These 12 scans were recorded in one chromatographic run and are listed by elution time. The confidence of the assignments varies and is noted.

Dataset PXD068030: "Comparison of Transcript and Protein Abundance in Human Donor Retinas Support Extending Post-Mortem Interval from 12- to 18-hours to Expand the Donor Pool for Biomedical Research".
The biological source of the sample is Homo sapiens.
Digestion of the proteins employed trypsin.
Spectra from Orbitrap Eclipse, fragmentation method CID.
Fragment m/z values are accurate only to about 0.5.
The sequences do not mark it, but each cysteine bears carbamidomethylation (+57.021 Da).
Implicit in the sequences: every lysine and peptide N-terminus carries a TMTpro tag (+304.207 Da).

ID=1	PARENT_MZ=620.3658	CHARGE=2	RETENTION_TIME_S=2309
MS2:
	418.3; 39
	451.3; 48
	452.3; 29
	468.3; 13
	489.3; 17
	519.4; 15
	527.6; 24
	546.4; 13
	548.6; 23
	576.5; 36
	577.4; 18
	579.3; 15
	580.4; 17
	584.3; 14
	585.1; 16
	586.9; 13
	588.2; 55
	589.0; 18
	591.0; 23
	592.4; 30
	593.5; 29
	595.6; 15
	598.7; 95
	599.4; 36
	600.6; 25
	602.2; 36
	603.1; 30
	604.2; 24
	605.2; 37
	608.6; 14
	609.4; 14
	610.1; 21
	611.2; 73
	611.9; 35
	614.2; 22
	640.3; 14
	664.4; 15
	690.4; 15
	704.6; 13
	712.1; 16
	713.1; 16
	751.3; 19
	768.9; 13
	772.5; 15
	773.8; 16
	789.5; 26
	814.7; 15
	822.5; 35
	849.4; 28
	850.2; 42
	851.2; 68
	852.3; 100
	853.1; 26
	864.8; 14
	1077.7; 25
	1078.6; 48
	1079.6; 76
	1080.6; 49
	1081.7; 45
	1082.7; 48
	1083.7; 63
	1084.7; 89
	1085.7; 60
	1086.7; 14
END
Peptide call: unidentified

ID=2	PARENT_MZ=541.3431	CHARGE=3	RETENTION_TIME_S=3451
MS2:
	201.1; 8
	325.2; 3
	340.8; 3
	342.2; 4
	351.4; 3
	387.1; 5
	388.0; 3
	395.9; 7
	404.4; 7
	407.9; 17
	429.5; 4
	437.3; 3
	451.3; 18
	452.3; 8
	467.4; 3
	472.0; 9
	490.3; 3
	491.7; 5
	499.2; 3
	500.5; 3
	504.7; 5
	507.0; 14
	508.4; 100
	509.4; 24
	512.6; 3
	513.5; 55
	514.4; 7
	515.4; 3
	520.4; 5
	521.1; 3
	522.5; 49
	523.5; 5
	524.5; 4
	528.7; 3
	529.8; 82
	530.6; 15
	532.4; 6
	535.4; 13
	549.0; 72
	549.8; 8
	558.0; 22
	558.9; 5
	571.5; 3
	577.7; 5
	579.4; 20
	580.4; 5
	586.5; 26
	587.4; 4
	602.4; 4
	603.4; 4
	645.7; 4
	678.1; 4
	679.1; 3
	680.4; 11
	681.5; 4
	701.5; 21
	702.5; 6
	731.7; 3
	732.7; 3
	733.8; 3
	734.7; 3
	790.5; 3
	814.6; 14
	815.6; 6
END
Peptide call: VPTVLQTAGK
Confidence in the match: near certain, 99%
Also possible: n/a
Theoretical neutral mass: 1621.0060 Da
Protein: Retinol-binding protein 3 (RBP3, P10745)
Organism: Homo sapiens
Ions assigned: b5^2 (407.9); y1 (451.3); b6^2 (472.0); y2-18 (490.3); y2 (508.4); y2 isotope (509.4); b7-18^2 (513.5); b7^2 (522.5); prec-18^3 (535.4); b8-18^2 (549.0); b8^2 (558.0); y3 (579.4); y3 isotope (580.4); b9^2 (586.5); b3 (602.4); y4 (680.4); y4 isotope (681.5); b4 (701.5); b4 isotope (702.5); b5 (814.6); b5 isotope (815.6)

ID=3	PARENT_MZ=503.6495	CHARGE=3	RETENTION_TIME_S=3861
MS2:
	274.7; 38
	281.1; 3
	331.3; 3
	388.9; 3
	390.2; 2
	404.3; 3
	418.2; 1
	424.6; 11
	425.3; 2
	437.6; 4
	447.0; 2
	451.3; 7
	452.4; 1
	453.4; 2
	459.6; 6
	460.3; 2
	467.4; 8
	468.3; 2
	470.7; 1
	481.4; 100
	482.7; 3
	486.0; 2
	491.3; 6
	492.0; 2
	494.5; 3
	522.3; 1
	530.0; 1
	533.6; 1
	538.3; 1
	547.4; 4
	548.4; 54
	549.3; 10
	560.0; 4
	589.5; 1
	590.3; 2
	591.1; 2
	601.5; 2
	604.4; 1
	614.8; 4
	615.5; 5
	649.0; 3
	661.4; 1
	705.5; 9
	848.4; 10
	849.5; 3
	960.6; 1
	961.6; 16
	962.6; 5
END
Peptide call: VEAPFIPK
Confidence in the match: very likely, 85%
Also possible: n/a
Theoretical neutral mass: 1507.9259 Da
Ions assigned: y2^2 (274.7); y3^2 (331.3); b1 (404.3); b5^2 (424.6); y1 (451.3); y1 isotope (452.4); b6^2 (481.4); y2 (548.4); y2 isotope (549.3); b5 (848.4); b5 isotope (849.5); b6 (961.6); b6 isotope (962.6)

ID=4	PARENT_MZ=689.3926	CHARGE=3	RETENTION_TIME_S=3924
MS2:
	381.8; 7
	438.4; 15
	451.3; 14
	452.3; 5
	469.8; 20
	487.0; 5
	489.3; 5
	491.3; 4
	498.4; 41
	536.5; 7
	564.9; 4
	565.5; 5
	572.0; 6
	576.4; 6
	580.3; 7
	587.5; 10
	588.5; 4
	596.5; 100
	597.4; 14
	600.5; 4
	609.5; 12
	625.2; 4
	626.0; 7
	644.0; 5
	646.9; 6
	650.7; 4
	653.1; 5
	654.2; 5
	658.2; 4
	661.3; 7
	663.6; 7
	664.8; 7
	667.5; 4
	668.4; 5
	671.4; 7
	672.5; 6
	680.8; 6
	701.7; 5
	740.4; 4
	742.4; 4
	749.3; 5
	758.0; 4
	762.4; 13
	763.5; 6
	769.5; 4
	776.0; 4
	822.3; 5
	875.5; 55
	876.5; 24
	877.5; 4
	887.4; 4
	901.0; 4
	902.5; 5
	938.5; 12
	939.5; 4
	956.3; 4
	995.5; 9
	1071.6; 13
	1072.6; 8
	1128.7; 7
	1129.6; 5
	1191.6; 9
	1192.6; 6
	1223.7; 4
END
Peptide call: QVMVIPVGPTCEK
Confidence in the match: near certain, 99%
Also possible: n/a
Theoretical neutral mass: 2065.1561 Da
Protein: Threonine--tRNA ligase 2, cytoplasmic (TARS3, A2RTX5)
Organism: Homo sapiens
Ions assigned: b5^2 (438.4); y1 (451.3); y1 isotope (452.3); y5^2 (469.8); y6^2 (498.4); b8^2 (564.9); y2 (580.3); y8-18^2 (587.5); y8^2 (596.5); y3 (740.4); b4 (762.4); b4 isotope (763.5); b5 (875.5); b5 isotope (876.5); y5 (938.5); y5 isotope (939.5); y6 (995.5); b7 (1071.6); b7 isotope (1072.6); b8 (1128.7); b8 isotope (1129.6); y8 (1191.6); y8 isotope (1192.6)

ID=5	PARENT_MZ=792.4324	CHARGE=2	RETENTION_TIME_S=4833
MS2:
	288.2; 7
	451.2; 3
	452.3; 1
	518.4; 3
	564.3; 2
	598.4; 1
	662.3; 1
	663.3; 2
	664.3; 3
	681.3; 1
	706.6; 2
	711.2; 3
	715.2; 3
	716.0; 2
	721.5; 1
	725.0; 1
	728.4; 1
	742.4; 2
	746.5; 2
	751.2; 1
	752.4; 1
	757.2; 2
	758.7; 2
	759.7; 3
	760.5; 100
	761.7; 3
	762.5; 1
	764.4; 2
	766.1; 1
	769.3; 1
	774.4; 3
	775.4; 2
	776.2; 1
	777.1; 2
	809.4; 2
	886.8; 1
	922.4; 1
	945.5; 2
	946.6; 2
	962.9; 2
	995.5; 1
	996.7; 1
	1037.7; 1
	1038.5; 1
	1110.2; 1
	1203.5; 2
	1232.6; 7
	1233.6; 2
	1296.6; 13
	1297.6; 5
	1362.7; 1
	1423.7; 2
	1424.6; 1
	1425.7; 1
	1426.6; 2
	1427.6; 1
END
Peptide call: PM(+15.99)ILGYWDIR
Confidence in the match: very likely, 90%
Also possible: n/a
Theoretical neutral mass: 1582.8502 Da
Protein: Glutathione S-transferase Mu 1 (GSTM1, P09488)
Organism: Homo sapiens
Ions assigned: y2 (288.2); y8^2 (518.4); b8 (1296.6); b8 isotope (1297.6)

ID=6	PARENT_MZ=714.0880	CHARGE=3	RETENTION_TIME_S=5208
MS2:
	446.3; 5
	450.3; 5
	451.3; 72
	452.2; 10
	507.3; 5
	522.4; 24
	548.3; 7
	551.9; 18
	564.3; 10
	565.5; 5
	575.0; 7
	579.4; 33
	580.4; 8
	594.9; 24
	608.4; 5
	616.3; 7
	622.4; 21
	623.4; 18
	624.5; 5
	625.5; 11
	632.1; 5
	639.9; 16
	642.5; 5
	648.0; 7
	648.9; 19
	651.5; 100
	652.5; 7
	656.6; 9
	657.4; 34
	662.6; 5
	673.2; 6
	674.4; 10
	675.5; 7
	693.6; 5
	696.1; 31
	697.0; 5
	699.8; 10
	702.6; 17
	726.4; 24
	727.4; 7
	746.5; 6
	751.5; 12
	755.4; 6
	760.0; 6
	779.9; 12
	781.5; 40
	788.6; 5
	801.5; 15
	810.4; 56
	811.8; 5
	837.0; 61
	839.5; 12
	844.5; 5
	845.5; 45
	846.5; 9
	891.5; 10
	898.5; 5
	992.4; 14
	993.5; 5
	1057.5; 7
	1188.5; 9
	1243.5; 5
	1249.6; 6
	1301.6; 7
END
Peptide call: ENILASVAFPTEIK
Confidence in the match: toss-up, 55%
Also possible: n/a
Ions assigned: y5^2 (446.3); y1 (451.3); y1 isotope (452.2); b7-18^2 (507.3); b2 (548.3); b8^2 (551.9); y2 (564.3); y2 isotope (565.5); b9^2 (625.5); y9-17^2 or y9-18^2 (639.9); y3 (693.6); b12-18^2 (779.9); b5 or b13^2 (845.5); y5 (891.5); b9 (1249.6)

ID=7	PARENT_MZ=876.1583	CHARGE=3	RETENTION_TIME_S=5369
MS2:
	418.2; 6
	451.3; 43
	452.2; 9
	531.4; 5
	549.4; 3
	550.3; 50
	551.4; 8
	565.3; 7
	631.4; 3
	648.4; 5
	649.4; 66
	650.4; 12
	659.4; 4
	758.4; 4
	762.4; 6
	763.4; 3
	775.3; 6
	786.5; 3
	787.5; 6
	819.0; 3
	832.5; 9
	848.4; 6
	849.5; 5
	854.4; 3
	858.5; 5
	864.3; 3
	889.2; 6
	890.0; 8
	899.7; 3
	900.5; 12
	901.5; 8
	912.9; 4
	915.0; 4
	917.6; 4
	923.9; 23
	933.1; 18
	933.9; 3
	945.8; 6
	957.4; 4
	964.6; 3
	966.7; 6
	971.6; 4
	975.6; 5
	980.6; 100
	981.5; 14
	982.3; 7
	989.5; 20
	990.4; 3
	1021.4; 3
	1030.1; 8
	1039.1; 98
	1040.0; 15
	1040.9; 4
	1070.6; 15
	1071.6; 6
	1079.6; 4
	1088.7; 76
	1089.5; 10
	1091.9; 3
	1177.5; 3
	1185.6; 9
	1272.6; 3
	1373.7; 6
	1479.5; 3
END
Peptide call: ILQQLGLDSTCEDSIVVK
Confidence in the match: near certain, 99%
Also possible: n/a
Theoretical neutral mass: 2625.4544 Da
Protein: Hexokinase HKDC1 (HKDC1, Q2TB90)
Organism: Homo sapiens
Ions assigned: b1 (418.2); y1 (451.3); y1 isotope (452.2); b2 (531.4); y2 (550.3); y2 isotope (551.4); y3 (649.4); y3 isotope (650.4); b3 (659.4); b11-18^2 (758.4); y4 (762.4); y4 isotope (763.4); b4 (787.5); b5 (900.5); b5 isotope (901.5); b14-18^2 (923.9); b14^2 (933.1); b6 (957.4); y6 (964.6); b15-18^2 (980.6); b15^2 (989.5); b16-18^2 (1030.1); b16^2 (1039.1); b7 (1070.6); b7 isotope (1071.6); b17-18^2 (1079.6); b17^2 (1088.7); b8 (1185.6); b9 (1272.6); b10 (1373.7)

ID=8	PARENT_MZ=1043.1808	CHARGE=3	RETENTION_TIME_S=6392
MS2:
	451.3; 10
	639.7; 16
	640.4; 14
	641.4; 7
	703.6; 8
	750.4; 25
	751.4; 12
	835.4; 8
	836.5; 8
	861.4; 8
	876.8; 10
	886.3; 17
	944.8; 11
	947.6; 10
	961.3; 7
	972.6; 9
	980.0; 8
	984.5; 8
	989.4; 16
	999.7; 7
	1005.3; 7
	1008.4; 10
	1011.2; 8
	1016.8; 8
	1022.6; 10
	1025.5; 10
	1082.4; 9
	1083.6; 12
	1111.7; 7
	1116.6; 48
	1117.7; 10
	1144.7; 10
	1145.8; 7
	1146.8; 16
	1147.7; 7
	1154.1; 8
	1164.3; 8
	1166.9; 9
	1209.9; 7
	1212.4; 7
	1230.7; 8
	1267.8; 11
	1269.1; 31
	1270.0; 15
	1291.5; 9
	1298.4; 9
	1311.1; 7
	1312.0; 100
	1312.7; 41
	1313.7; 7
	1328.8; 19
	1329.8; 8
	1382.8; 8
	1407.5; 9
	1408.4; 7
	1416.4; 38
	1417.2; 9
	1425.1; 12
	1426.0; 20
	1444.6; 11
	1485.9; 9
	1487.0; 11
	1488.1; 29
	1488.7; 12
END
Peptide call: no confident match

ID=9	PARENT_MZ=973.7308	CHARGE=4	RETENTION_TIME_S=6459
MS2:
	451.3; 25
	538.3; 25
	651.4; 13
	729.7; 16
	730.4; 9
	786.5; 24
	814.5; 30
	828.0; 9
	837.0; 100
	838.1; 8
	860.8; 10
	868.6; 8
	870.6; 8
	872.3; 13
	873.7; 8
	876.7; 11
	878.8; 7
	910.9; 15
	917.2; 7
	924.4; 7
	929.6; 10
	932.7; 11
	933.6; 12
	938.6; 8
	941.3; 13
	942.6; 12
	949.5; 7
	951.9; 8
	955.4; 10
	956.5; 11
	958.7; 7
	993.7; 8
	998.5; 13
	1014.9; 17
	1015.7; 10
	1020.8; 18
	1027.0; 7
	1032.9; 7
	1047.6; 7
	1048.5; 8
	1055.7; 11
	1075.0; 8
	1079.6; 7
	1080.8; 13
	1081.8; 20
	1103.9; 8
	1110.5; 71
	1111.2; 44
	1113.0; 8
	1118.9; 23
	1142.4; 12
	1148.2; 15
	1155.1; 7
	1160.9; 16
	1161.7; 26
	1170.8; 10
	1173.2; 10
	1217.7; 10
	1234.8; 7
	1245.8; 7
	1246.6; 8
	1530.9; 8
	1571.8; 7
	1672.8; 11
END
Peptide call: AMFESQSEDELTPFDMSIQCIQSVYISK
Confidence in the match: very likely, 90%
Also possible: n/a
Theoretical neutral mass: 3890.8914 Da
Protein: X-ray repair cross-complementing protein 6 (XRCC6, P12956)
Organism: Homo sapiens
Ions assigned: y1 (451.3); y2 (538.3); y3 (651.4); b11^2 (786.5); y4 (814.5); b12^2 (837.0); b5 (870.6); b6 (998.5); y16^2 (1110.5); y17^2 (1160.9); b18-18^2 (1173.2); y18^2 (1217.7); b19^2 (1246.6); b24-18^2 (1530.9); b11 (1571.8); b12 (1672.8)

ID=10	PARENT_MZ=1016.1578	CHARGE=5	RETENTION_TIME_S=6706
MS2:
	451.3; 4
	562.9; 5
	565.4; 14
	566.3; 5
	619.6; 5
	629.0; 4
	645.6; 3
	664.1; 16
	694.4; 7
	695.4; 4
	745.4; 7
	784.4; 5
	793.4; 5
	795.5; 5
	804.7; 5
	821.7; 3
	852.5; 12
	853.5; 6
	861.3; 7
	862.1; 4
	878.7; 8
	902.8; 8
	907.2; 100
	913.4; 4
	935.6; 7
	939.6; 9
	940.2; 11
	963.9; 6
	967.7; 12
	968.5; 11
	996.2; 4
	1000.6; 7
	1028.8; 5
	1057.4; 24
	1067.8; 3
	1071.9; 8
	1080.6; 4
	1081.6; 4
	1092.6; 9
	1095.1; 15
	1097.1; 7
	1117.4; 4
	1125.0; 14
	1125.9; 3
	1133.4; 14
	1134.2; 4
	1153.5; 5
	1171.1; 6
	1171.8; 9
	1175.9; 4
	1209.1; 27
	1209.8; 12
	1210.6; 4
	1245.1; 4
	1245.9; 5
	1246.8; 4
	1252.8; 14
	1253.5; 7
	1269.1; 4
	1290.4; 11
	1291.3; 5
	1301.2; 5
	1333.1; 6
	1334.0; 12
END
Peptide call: AVDHINSTIAPALISSGLSVVEQEKLDNLMLELDGTENK
Confidence in the match: very likely, 90%
Also possible: n/a
Theoretical neutral mass: 5075.7522 Da
Protein: Gamma-enolase (ENO2, P09104)
Organism: Homo sapiens
Ions assigned: y1 (451.3); y2 (565.4); y2 isotope (566.3); b10^2 (664.1); y3 (694.4); y3 isotope (695.4); y4 (795.5); y5 (852.5); y5 isotope (853.5); y6 or b17-18^2 (967.7); y7 (1080.6); b27^3 (1133.4); b21^2 (1175.9); b29^3 (1209.1); y8 (1209.8); y8 isotope (1210.6); b30^3 (1252.8); b31^3 (1290.4)

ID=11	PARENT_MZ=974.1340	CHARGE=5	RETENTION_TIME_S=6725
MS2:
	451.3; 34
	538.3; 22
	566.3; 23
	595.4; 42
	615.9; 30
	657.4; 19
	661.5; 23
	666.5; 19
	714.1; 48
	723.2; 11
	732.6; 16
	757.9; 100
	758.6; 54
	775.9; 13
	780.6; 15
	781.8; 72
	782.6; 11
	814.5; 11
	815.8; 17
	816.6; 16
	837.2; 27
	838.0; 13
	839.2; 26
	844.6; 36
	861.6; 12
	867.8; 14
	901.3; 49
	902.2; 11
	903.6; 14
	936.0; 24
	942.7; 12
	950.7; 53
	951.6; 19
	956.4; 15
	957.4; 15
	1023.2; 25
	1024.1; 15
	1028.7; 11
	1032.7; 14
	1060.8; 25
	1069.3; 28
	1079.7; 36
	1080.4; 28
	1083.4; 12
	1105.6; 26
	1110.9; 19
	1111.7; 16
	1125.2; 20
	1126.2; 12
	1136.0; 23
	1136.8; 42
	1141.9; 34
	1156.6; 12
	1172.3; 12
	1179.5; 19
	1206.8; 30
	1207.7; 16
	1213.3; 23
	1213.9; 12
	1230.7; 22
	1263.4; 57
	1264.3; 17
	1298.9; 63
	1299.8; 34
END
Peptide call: AIAANEADAVTLDAGLVYDAYLAPNNLKPVVAEFYGSK
Confidence in the match: very likely, 90%
Also possible: n/a
Theoretical neutral mass: 4865.6313 Da
Protein: Serotransferrin (TF, P02787)
Organism: Homo sapiens
Ions assigned: y1 (451.3); y2 (538.3); y3 (595.4); y4 (758.6); b15^2 (844.6); y24^3 (1079.7); y7 (1105.6); b20^2 (1125.2); y26^3 (1141.9); b21^2 (1206.8); b10 (1230.7); b22^2 (1263.4); b23^2 (1298.9)

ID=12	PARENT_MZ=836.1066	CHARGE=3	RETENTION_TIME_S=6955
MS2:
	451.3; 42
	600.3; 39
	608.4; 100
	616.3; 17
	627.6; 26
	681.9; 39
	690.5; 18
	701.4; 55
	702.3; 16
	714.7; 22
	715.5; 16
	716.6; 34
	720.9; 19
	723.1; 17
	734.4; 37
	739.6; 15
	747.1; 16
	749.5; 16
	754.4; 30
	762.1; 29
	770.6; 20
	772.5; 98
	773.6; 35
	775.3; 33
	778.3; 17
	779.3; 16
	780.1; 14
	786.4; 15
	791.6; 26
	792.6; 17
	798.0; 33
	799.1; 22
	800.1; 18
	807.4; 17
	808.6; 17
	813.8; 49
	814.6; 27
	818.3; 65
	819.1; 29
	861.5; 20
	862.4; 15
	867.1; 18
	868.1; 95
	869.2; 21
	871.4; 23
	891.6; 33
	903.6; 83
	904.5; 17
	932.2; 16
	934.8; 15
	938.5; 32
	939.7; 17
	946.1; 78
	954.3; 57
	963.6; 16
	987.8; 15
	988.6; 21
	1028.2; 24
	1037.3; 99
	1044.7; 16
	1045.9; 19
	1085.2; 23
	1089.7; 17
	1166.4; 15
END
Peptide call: LEQVDVNLFCLVATDFYR
Confidence in the match: very likely, 90%
Also possible: n/a
Theoretical neutral mass: 2505.2898 Da
Protein: Huntingtin (HTT, P42858)
Organism: Homo sapiens
Ions assigned: y4 (600.3); b9^2 (681.9); y5 (701.4); y5 isotope (702.3); y6-18 (754.4); b10^2 (762.1); y6 (772.5); y6 isotope (773.6); b11^2 (818.3); y14^2 (867.1); b12^2 (868.1); y7 (871.4); b13^2 (903.6); b14^2 (954.3); b6 (988.6); b16^2 (1085.2)